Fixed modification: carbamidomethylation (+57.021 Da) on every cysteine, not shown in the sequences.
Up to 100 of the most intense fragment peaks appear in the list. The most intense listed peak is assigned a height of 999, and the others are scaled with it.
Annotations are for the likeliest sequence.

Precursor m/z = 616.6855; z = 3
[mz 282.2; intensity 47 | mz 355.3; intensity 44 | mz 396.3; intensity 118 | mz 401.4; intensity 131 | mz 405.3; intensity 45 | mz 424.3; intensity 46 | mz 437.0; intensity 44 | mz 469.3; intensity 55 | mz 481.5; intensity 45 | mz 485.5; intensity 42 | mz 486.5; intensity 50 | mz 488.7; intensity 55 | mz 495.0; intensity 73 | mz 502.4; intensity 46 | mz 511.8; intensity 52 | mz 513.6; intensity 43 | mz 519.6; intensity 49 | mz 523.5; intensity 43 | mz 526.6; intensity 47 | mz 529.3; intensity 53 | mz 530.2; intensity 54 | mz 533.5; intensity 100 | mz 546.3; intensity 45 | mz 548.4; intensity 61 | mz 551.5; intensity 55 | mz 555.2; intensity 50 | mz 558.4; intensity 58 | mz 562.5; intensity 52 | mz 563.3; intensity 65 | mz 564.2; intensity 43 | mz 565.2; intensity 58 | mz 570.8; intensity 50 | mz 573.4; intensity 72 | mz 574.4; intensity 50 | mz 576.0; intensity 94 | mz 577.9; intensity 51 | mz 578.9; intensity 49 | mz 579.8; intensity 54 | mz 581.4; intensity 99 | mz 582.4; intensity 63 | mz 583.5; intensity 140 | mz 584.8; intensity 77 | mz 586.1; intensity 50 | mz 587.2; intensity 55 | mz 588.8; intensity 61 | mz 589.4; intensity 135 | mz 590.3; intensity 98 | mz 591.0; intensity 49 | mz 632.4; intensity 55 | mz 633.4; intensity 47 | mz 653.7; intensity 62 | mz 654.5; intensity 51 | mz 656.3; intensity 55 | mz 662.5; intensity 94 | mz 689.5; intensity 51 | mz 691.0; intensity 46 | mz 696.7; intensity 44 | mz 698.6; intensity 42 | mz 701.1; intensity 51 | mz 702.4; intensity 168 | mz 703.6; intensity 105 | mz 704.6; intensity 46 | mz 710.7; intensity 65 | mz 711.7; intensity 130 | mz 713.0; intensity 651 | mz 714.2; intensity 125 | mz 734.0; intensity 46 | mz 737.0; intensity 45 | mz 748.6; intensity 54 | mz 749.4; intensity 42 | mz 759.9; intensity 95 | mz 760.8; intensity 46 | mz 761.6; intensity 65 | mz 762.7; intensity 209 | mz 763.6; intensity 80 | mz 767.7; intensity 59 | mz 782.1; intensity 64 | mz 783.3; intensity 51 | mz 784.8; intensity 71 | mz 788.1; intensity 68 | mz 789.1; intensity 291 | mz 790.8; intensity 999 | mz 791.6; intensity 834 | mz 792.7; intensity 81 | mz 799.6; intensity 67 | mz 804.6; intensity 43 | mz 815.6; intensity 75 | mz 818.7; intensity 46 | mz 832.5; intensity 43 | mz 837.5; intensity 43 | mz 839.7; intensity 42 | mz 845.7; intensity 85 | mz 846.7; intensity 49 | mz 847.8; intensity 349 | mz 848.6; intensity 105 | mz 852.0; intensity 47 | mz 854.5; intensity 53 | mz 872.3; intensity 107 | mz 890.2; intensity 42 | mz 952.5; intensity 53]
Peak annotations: y3 +TVK[Label:13C(6)15N(2)] (355.3), y4 +F (502.4), y5 +S (589.4), y6 +I (702.4), y8 +HI (952.5), y9++ +L (533.5), y11++ +EE (662.5), y12++ +T (713.0), y13++ +V (762.7), y14++ +G (790.8), b5 (424.3), b15-H2O++ (789.1), a5 (396.3), y15++ or b16++ (847.8)
Peptide: GPLGVTEELHIISFTVK[Label:13C(6)15N(2)]
Estimated confidence: firm, 99%
Error: +3.4 ppm
Intensity explained: 35%
Bonds covered: 10 of 16
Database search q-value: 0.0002
Protein match: Signal transducer and activator of transcription 2 (STAT2, P52630)
Position in protein: 420-436
Observed mass: 1847.035 Da
Order not shown by the fragments: G1-L3, H10-I11, T15-K17

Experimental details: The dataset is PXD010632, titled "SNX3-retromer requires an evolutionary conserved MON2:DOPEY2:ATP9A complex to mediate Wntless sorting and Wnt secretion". The biological material was derived from Homo sapiens. Recorded for this sample: strain: RPE-1; material: cell lysate; extract: GFP nanotrap immunoprecipitation; silac channels: GFP (light), GFP-SNX3 (medium), GFP-SNX12 (heavy). Protease: trypsin. Instrument = LTQ Orbitrap Velos; fragmentation = CID. Expect fragment mass errors of up to 0.5 m/z.